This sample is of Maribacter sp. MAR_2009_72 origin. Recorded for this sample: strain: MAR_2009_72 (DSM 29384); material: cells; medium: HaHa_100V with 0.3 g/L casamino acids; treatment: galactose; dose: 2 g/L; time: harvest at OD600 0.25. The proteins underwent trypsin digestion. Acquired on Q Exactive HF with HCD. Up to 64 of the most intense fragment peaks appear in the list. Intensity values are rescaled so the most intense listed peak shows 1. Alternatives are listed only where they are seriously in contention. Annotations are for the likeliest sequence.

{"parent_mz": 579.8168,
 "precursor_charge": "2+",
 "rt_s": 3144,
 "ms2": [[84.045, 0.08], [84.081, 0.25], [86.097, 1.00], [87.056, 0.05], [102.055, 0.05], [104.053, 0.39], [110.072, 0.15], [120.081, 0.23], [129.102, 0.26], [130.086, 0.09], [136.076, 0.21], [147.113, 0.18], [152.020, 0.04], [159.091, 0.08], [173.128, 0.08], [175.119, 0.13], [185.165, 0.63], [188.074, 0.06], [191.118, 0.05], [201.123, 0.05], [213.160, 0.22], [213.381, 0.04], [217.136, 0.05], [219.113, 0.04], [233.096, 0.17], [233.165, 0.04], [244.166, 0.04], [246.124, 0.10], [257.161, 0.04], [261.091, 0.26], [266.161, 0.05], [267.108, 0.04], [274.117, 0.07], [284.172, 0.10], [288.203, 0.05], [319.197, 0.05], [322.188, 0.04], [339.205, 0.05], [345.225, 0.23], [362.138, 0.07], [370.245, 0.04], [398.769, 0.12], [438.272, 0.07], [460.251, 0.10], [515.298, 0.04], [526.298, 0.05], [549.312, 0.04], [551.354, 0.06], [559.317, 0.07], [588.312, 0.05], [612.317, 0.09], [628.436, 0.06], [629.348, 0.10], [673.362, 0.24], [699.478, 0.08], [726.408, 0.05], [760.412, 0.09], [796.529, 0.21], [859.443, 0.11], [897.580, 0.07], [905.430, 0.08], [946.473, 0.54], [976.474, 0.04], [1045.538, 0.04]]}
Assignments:
86.10	immonium L/I
87.06	immonium N
159.09	immonium W
175.12	y1
185.17	a2
213.16	b2
246.12	internal SW-CO
274.12	internal SW
288.20	y2
345.23	y3
460.25	y4
559.32	y5
673.36	y6
859.44	y7
946.47	y8
1045.54	y9
Proposed sequence: LVSWNVN(deam)GIR
ID confidence: very high
Next best: none
PTMs: deamidation on N7
Molecular formula: C52H83N15O15
Monoisotopic mass: 1157.6193 Da
Explained intensity: 44%
Bond coverage: 9 of 9
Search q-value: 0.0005
Measured neutral mass: 1157.619 Da
Residues the ladder does not order: none